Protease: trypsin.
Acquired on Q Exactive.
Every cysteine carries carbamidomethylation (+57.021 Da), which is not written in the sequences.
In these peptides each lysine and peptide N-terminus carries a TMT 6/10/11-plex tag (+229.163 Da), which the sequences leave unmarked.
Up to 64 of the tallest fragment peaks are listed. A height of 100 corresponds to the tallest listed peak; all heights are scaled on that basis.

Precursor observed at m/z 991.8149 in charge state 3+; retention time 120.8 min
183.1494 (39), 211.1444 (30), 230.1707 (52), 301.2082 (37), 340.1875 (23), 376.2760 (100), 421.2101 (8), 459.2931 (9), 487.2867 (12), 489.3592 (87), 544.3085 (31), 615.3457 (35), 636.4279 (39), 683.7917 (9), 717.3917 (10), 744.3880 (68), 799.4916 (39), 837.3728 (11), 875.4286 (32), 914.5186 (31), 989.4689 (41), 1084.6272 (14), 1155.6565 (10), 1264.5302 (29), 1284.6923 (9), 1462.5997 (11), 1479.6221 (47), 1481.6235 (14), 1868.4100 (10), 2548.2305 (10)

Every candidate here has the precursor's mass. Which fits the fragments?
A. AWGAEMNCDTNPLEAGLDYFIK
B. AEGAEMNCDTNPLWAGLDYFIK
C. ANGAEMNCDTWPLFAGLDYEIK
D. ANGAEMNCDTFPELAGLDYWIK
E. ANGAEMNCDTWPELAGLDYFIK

Answer: A (AWGAEMNCDTNPLEAGLDYFIK). A count of matched b and y ions gives 16 for A, 8 for B, 5 for C, 3 for D and 9 for E.

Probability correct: 99%
Identified fragments:
mz,ion
376.2760,y1
489.3592,y2
636.4279,y3
799.4916,y4
914.5186,y5
1084.6272,y7
1155.6565,y8
301.2082,b1
487.2867,b2
544.3085,b3
615.3457,b4
744.3880,b5
875.4286,b6
989.4689,b7
1264.5302,b9
1479.6221,b11
1462.5997,b11-NH3
459.2931,a2
183.1494,int. PL-CO
211.1444,int. PL
340.1875,int. PLE
230.1707,intact tag